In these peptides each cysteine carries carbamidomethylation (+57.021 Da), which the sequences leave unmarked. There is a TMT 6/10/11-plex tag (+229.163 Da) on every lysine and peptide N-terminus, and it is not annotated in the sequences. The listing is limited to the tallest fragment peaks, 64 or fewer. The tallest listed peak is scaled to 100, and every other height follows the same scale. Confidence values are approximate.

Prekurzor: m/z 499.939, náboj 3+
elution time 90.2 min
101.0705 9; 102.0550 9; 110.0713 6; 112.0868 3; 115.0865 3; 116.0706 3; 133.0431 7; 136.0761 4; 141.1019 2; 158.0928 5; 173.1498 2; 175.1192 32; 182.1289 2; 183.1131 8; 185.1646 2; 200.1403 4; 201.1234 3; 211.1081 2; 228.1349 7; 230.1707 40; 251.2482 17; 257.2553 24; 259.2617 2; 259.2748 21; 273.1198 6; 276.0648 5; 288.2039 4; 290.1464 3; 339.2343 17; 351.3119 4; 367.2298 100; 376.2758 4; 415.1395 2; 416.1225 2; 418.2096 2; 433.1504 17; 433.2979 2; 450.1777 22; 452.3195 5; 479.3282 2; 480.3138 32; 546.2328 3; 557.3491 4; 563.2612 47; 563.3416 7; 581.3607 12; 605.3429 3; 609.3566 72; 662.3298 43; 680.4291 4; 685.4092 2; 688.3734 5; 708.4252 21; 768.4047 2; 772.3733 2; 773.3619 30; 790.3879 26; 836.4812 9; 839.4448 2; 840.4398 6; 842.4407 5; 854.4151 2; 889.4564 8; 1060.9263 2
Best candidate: HIEVQVLCDR (prob. 99%)
Molecular formula: C61[13C]4H109N18[15N]O19S; Theoretical neutral mass: 1496.7972 Da; Intensity explained: 79%; Bond coverage: 9 of 9; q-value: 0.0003; Organism: Mytilus galloprovincialis; Neutral mass: 1496.795 Da
Fragment annotation: 101.0705 = imm(Q), 102.0550 = imm(E), 110.0713 = imm(H), 112.0868 = imm(R-NH3), 133.0431 = imm(C(cam)), 158.0928 = y1-NH3, 175.1192 = y1, 200.1403 = internal VQ-CO, 228.1349 = internal VQ, 230.1707 = intact tag, 273.1198 = y2-NH3, 276.0648 = internal CD, 290.1464 = y2, 339.2343 = a1, 367.2298 = b1, 433.1504 = y3-NH3, 450.1777 = y3, 452.3195 = a2, 480.3138 = b2, 546.2328 = y4-NH3, 563.2612 = y4, 581.3607 = a3, 609.3566 = b3, 662.3298 = y5, 680.4291 = a4, 708.4252 = b4, 772.3733 = y6-H2O, 773.3619 = y6-NH3, 790.3879 = y6, 836.4812 = b5, 889.4564 = y7

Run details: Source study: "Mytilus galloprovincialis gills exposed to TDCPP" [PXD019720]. The sample was sourced from Mytilus galloprovincialis. Sample details: run type: fraction series; material: gills; mixed conditions: control, solvent control (acetone) and TDCPP 10 µg/L at 7 and 28 days; extract: high pH reversed-phase peptide fraction; fraction: fraction 4. The digest was prepared with trypsin. Instrument = LTQ Orbitrap Elite.